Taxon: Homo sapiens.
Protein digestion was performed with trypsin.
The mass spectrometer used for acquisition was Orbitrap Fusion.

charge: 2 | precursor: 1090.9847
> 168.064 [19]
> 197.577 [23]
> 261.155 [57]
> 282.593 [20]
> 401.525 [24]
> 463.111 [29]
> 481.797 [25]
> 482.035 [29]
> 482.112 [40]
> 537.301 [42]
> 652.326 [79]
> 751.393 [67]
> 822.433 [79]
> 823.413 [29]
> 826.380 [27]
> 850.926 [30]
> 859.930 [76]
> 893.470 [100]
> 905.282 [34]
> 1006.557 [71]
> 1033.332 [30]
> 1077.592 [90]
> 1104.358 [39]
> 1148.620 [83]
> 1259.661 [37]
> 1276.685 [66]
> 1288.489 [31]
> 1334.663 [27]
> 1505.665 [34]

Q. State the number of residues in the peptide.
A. The peptide has 20 residues.

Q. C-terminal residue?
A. Residue: lysine (K).

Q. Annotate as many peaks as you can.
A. 261.155 (y2); 463.111 (b4); 537.301 (y4); 652.326 (y5); 751.393 (y6); 822.433 (y7); 850.926 (y16-H2O++); 859.930 (y16++); 893.470 (y8); 905.282 (b8); 1006.557 (y9); 1033.332 (b9); 1077.592 (y10); 1148.620 (y11); 1259.661 (y12-NH3); 1276.685 (y12); 1288.489 (b12)

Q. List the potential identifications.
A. AC[Carboxymethyl]DDPDTEQAALAAVDYINK [confident]

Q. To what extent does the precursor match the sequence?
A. With a calculated m/z of 1090.9862, the error comes to -1.4 ppm.